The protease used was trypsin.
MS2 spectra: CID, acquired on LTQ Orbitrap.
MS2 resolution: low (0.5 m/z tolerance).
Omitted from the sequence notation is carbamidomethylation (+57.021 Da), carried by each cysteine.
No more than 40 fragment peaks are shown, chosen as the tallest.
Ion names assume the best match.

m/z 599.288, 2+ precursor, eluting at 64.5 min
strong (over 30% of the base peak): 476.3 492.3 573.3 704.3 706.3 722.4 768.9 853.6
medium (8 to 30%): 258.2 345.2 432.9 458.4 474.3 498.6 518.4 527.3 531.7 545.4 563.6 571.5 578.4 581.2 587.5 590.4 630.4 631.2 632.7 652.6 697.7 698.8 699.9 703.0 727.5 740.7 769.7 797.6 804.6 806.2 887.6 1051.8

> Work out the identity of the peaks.
* 345.2 = b4
* 474.3 = b5-18
* 476.3 = y4
* 492.3 = b5
* 527.3 = y9^2+
* 573.3 = b6-18
* 590.4 = precursor-18^2+
* 704.3 = b7-18
* 706.3 = y6
* 722.4 = b7
* 853.6 = y7

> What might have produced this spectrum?
SGAEFVMPTMK - 0.99